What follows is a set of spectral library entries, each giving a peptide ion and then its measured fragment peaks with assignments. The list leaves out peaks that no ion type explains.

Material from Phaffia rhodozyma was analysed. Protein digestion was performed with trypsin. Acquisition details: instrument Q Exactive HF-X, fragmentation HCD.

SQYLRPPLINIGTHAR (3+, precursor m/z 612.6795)
110.071 15 immonium H
136.076 19 immonium Y
175.119 32 y1
216.098 52 b2
541.284 65 y5
594.846 13 y11++
648.349 10 b5
654.368 21 y6
672.895 16 y12++
729.437 21 y13++
729.938 21 y13++ isotope
768.411 33 y7
802.461 25 y14-NH3++
810.969 100 y14++
955.534 28 b8
1182.662 12 b10
P(correct): 0.99

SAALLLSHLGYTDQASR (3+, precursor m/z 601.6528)
110.072 13 immonium H
131.082 37 a2
159.076 50 b2
175.119 56 y1
212.103 33 b3-H2O
230.113 100 b3
333.191 24 y3
461.248 17 y4
574.276 18 y10++
677.319 11 y6
730.878 18 y13++
897.406 43 y8
1010.490 25 y9
1011.502 27 y9 isotope
P(correct): 0.99

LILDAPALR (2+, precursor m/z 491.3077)
158.092 5 y1-NH3
175.119 16 y1
199.180 100 a2
227.175 42 b2
456.292 21 y4
527.329 71 y5
642.357 36 y6
755.440 80 y7
P(correct): 0.99

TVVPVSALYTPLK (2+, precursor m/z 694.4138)
129.102 2 y1-H2O
130.086 1 y1-NH3
136.076 3 immonium Y
147.113 4 y1
169.133 29 VP-CO internal
173.128 51 a2
183.149 1 PL-CO internal
197.128 19 VP internal
199.108 2 TP internal
201.123 100 b2
211.144 1 PL internal
260.197 1 y2
266.150 1 PVS-H2O internal
284.160 5 PVS internal
296.196 1 VVP internal
300.191 11 b3
339.238 1 y3-H2O
355.197 6 PVSA internal
357.249 17 y3
397.245 1 b4
440.286 3 y4-H2O
458.297 8 y4
468.281 6 PVSAL internal
535.815 3 y10-H2O++
544.821 21 y10++
594.355 4 y11++
603.349 2 y5-H2O
621.360 8 y5
631.344 4 PVSALY internal
734.444 6 y6
805.481 6 y7
874.504 2 y8-H2O
892.513 34 y8
991.582 9 y9
1070.626 3 y10-H2O
1088.634 54 y10
1187.703 7 y11
P(correct): 0.99

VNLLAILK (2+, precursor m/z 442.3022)
129.102 26 y1-H2O
130.086 15 y1-NH3
147.113 44 y1
185.128 18 LA internal
186.124 18 a2
197.092 33 b2-NH3
200.140 16 NL-CO internal
214.118 100 b2
227.175 15 LL internal
228.134 12 NL internal
242.186 8 y2-H2O
260.197 55 y2
298.212 60 LLA internal
310.176 7 b3-NH3
327.202 13 b3
341.219 19 NLL internal
373.280 28 y3
411.297 24 LLAI internal
412.255 34 NLLA internal
444.318 70 y4
557.401 55 y5
670.486 74 y6
767.500 24 y7-NH3
784.529 63 y7
P(correct): 0.99

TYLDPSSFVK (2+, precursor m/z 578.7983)
120.081 9 immonium F
129.102 4 y1-H2O
130.086 1 y1-NH3
136.076 19 immonium Y
147.113 3 y1
185.092 2 PS internal
201.123 1 LD-CO internal
229.118 1 LD internal
237.123 100 a2
246.181 2 y2
254.113 2 PSS-H2O internal
265.118 30 b2
272.124 2 PSS internal
332.686 3 y6++
378.201 1 b3
392.180 1 YLD internal
393.249 3 y3
419.192 4 PSSF internal
480.282 3 y4
518.260 5 PSSFV internal
567.314 3 y5
646.355 1 y6-H2O
664.366 51 y6
779.391 19 y7
892.477 26 y8
P(correct): 0.99